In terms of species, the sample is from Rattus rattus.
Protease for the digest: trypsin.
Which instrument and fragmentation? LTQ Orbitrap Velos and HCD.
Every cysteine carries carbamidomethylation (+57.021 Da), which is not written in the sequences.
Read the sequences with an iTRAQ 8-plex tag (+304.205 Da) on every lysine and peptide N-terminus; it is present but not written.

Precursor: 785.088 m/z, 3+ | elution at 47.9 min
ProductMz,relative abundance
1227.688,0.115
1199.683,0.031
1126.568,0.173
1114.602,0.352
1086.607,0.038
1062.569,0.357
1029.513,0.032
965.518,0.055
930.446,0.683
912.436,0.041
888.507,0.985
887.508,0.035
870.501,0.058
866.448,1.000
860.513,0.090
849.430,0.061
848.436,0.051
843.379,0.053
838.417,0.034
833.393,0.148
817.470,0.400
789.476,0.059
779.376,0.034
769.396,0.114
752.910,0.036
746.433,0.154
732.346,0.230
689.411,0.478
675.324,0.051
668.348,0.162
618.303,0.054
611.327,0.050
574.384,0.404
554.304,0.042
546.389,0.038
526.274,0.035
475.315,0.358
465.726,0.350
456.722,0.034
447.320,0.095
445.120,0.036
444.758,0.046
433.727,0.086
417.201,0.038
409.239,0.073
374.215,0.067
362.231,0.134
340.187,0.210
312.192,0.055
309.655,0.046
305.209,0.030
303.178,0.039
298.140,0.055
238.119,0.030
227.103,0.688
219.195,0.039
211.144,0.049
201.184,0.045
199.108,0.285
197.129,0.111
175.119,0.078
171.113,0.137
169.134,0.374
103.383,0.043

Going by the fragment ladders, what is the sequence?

In neutral form, the 3+ precursor at m/z 785.088 has a mass of 2352.242 Da.

y series, read from the C-terminus, starting from water plus a proton (19.018):
y1 175.119: +156.101 = R
y? 303.178: +128.059 = possibly Q, or A + G
y? 374.215: +71.037 = A
y? 618.303: +244.088 = possibly D + E, or M(+15.99) + P
y? 675.324: +57.021 = G
y? 732.346: +57.022 = G
y? 833.393: +101.047 = T
y? 930.446: +97.053 = P
y? 1029.513: +99.067 = V
y? 1126.568: +97.055 = P
Remainder from the last y ion to MH+: 1226.68 = a gap of unknown composition

The b ions, taken from the N-terminus, build up from a proton (1.007):
b1 362.231: +361.224 = G with the terminal +304.21
b2 475.315: +113.084 = L/I
b3 574.384: +99.069 = V
b4 689.411: +115.027 = maybe D
b5 746.433: +57.022 = G
b6 817.470: +71.037 = A
b7 888.507: +71.037 = A
b9 1114.602: +226.095 = possibly E + P
b10 1227.688: +113.086 = L/I

These steps get as far as GLV{115.027}GAA{226.095}LPVPTGG{244.088}A{128.059}R, leaving the gaps open. Leu and Ile weigh the same, so both are written L.

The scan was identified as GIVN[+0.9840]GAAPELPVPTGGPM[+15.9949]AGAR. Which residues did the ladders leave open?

The gap of 115.027 is N[+0.9840], calculated 115.027.
The gap of 226.095 is PE, calculated 226.095.
The gap of 244.088 is PM[+15.9949], calculated 244.088.
The gap of 128.059 is GA, calculated 128.059.
Whole peptide: calculated 2352.241 Da, measured 2352.242.

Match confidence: 0.90
Runners-up: GIVN[+0.9840]GAAPELPVPTGGP[+15.9949]MAGAR [0.10]
Matched peaks (best match): 169.134 is internal PV-CO, 171.113 is internal PT-CO, 175.119 is y1, 197.129 is internal PV, 199.108 is internal PT, 211.144 is internal LP, 227.103 is internal PE, 298.140 is internal APE, 303.178 is y3, 305.209 is whole tag, 309.655 is y6²⁺, 340.187 is internal PEL, 362.231 is b1, 374.215 is y4, 417.201 is y9²⁺, 433.727 is y10-CH4SO²⁺, 447.320 is a2, 456.722 is y10-H2O²⁺, 465.726 is y10²⁺, 475.315 is b2, 546.389 is a3, 554.304 is y6-CH4SO, 574.384 is b3, 611.327 is y13-H2O²⁺, 618.303 is y6, 668.348 is y8-CH4SO, 675.324 is y7, 689.411 is b4, 732.346 is y8, 746.433 is b5, 769.396 is y9-CH4SO, 789.476 is a6, 817.470 is b6, 833.393 is y9, 860.513 is a7, 866.448 is y10-CH4SO, 870.501 is b7-H2O, 888.507 is b7, 912.436 is y10-H2O, 930.446 is y10, 965.518 is y11-CH4SO, 1029.513 is y11, 1062.569 is y12-CH4SO, 1086.607 is a9, 1114.602 is b9, 1126.568 is y12, 1199.683 is a10, 1227.688 is b10